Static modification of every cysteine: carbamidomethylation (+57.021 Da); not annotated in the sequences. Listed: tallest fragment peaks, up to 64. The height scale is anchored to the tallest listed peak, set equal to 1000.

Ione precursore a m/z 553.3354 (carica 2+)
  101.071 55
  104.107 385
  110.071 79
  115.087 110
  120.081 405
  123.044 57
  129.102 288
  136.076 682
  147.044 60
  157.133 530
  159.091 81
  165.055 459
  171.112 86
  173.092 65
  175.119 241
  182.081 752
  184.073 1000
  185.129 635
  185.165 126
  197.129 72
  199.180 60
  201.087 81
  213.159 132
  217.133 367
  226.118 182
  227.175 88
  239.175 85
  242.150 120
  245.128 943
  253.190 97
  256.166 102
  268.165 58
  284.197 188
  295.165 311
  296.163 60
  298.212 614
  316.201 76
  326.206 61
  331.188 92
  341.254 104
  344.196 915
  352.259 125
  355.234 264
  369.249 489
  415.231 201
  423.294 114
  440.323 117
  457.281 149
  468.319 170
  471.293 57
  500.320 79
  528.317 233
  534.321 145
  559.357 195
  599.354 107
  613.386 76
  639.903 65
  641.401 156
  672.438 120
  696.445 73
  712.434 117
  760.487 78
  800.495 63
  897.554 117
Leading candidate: ALLAVPFVLY - secure
Modifications: none; Chemical formula: C57H88N10O12; Precursor mass error: -1.9 ppm; Bonds covered: 7 of 9; Organism: Neurospora crassa; Neutral mass: 1104.656 Da; Cleavage: one end was not made by the enzyme; Residues whose order the peaks leave open: A1-L2, P6-F7
Interpreted peaks: 182.081 is y1; 295.165 is y2; 185.129 is b2; 298.212 is b3; 369.249 is b4; 468.319 is b5; 712.434 is b7; 157.133 is a2; 341.254 is a4; 440.323 is a5; 268.165 is AVP internal; 284.197 is LAV internal; 344.196 is VPF internal; 415.231 is AVPF internal; 457.281 is PFVL internal; 120.081 is imm F; 136.076 is imm Y

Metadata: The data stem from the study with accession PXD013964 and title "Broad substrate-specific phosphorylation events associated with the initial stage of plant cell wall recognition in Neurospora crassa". The sample was prepared from Neurospora crassa. The sample: strain: FGSC 2489; genotype: wild type; medium: Vogel's salts, pre-grown on 2% sucrose; treatment: glucomannodextrins; dose: 2 mM; time: 2 minute. For digestion, trypsin was used. The data come from Q Exactive.